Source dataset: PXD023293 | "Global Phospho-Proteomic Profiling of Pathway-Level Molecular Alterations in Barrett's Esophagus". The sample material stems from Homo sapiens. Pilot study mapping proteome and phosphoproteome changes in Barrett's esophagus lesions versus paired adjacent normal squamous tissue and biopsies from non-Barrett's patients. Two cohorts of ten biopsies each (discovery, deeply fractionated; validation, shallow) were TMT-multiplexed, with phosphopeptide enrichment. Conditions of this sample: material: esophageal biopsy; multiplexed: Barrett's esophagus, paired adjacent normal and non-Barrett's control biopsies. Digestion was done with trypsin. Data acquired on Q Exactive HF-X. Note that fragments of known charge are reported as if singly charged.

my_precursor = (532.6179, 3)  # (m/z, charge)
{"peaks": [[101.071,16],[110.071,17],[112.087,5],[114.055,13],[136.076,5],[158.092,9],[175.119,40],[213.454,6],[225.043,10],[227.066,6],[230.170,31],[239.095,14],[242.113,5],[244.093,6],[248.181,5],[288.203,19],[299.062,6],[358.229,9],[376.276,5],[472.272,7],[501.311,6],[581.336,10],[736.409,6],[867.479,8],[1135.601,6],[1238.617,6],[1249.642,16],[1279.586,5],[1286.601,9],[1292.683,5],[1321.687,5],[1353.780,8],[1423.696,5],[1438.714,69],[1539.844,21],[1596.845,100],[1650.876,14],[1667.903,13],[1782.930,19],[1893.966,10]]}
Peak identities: 175.12 -> y1, 1238.62 -> y8, 358.23 -> b1, 1135.60 -> b5, 1249.64 -> b6, 158.09 -> y1-NH3, 101.07 -> imm. Q, 112.09 -> imm. R-NH3, 230.17 -> whole tag
Top candidate: [TMT6plex]-QMK[TMT6plex]EC[Carbamidomethyl]NATR - probable, 90%
Mods: a TMT 6/10/11-plex tag on the N-terminus, a TMT 6/10/11-plex tag on K3 and carbamidomethylation on C5
Formula: C59[13C]8H116N18[15N]2O20S2
Precursor error: -0.4 ppm
Share of listed intensity explained: 24%
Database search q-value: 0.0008
Protein: eEF1A lysine and N-terminal methyltransferase (METTL13, Q8N6R0)
Measured neutral mass: 1594.832 Da
Stretches of unproven order: M2-C5, A7-T8